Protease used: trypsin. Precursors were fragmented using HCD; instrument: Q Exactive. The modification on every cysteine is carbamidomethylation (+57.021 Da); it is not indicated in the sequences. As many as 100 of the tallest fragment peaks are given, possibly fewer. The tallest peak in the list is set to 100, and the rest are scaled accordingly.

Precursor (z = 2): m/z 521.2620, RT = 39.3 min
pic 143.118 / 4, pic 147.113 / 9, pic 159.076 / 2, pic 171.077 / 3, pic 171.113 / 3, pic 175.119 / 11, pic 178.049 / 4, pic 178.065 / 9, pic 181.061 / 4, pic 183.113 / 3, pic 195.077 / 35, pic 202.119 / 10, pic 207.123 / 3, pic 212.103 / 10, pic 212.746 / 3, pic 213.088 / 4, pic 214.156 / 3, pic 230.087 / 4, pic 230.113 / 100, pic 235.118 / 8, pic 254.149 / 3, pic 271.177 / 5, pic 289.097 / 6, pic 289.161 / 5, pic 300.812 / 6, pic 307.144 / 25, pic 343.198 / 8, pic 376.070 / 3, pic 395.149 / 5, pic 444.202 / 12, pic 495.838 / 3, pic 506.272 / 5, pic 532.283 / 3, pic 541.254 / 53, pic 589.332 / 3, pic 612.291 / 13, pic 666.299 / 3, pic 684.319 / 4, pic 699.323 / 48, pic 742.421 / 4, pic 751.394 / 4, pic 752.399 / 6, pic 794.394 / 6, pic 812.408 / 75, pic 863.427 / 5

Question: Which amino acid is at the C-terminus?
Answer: Lysine, i.e. K.

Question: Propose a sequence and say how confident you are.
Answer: TQLSAPHCK
Match confidence: confident, 99%

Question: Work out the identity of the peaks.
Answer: b2 = 230.113, y7 = 812.408, y4 = 541.254, y6 = 699.323, y2 = 307.144, y5 = 612.291, y3 = 444.202, a2 = 202.119, b2-H2O = 212.103, y1 = 147.113, PH internal = 235.118, b3 = 343.198, y7-H2O = 794.394, PHC internal = 395.149, b2-NH3 = 213.088, PH-CO internal = 207.123, SA internal = 159.076

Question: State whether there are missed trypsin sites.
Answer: Missed cleavages: none.

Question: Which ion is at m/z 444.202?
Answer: Ion: y3. m/z: 444.202. Corresponds to the last 3 residues (HCK), charge 1+.

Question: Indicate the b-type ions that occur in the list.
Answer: b2 and b3.